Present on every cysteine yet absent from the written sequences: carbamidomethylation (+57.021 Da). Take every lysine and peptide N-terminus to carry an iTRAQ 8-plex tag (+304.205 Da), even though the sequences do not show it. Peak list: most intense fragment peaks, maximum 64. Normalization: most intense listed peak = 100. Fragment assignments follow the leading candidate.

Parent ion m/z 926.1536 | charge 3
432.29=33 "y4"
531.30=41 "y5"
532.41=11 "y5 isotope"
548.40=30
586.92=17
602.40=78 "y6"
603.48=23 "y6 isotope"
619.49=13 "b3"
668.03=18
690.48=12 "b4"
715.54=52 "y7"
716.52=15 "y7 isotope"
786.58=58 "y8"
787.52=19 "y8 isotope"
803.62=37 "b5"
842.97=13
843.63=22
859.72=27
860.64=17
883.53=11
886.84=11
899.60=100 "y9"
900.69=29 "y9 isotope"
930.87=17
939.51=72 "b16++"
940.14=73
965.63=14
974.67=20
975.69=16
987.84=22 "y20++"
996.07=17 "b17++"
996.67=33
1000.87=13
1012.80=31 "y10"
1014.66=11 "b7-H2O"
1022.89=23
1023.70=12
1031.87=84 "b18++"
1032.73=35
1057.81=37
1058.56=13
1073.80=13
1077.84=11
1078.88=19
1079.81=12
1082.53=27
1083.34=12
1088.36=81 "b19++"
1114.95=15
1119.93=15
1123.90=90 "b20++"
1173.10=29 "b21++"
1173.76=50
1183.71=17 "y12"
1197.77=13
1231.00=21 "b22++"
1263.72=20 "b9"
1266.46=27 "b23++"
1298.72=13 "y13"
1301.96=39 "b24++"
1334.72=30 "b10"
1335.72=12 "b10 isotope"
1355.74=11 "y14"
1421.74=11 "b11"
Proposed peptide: SLNALTQCAASGDGNILALAVDAAR (prob. 0.99)
Theoretical neutral mass: 2775.4492 Da
Backbone bonds with an ion: 18 of 24
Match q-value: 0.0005
Protein: Methylmalonyl-CoA mutase, mitochondrial (Mmut, D3ZKG1)
Neutral mass: 2775.439 Da

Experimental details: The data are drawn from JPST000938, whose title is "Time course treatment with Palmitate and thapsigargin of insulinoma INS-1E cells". The material is from Rattus rattus. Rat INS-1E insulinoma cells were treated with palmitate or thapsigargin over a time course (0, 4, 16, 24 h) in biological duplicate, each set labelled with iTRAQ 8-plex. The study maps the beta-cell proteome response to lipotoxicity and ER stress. Experimental condition: material: INS-1E insulinoma cells; strain: INS-1E. The digesting enzyme was trypsin. These are CID spectra acquired on LTQ Orbitrap Velos. Fragment m/z values are accurate only to about 0.5.